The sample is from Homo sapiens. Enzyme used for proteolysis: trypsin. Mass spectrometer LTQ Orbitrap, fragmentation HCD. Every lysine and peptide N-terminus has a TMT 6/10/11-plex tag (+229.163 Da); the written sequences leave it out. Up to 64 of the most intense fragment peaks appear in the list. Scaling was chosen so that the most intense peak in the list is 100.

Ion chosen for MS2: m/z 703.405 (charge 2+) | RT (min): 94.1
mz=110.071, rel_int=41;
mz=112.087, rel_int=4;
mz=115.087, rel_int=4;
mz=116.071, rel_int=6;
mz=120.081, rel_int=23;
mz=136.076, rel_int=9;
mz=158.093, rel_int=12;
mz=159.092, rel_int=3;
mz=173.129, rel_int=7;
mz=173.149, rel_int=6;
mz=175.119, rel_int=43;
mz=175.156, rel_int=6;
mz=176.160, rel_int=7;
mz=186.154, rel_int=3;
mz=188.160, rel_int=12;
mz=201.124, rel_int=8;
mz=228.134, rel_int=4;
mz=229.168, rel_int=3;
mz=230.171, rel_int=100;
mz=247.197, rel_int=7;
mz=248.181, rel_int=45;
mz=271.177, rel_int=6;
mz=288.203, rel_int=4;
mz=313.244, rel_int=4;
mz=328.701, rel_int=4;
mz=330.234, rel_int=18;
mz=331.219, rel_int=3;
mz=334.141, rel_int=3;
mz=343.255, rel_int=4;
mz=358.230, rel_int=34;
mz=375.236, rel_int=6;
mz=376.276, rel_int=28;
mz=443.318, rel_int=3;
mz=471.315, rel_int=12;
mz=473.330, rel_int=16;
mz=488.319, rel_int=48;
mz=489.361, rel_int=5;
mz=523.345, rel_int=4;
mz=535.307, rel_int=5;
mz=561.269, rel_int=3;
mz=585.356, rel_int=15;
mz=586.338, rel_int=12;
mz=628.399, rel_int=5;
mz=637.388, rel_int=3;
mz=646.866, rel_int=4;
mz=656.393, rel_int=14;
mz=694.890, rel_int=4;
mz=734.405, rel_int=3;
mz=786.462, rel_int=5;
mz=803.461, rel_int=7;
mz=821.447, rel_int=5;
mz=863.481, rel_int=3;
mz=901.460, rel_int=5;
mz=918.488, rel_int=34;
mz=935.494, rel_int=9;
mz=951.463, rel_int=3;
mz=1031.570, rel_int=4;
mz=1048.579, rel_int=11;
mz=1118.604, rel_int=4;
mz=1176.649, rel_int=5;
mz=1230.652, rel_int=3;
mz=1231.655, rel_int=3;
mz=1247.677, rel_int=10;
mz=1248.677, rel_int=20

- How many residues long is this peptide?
  Number of residues: 10.

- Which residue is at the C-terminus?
  Arginine, i.e. R.

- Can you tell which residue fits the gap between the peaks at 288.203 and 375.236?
  The residue mass of serine (S) is 87.032, which matches the gap of 87.033.

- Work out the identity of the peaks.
  175.119: y1; 288.203: y2; 375.236: y3; 488.319: y4; 821.447: y7; 935.494: y8; 1048.579: y9; 358.230: b1; 471.315: b2; 585.356: b3; 656.393: b4; 803.461: b5; 918.488: b6; 1031.570: b7; 1118.604: b8; 158.093: y1-NH3; 271.177: y2-NH3; 901.460: b6-NH3; 330.234: a1; 443.318: a2; 628.399: a4; 694.890: precursor-NH3^2; 173.129: int IS-CO; 201.124: int IS; 228.134: int LN; 334.141: int AFD; 112.087: Imm-R-NH3; 120.081: Imm-F; 230.171: intact tag

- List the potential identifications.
  QLNAFDISLR [99%]

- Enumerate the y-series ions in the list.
  y1, y2, y3, y4, y7, y8 and y9.

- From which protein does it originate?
  Phosphatidylinositol 3,4,5-trisphosphate 5-phosphatase 2 (INPPL1, O15357), residues 589 to 598.

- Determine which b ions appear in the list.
  b1, b2, b3, b4, b5, b6, b7 and b8.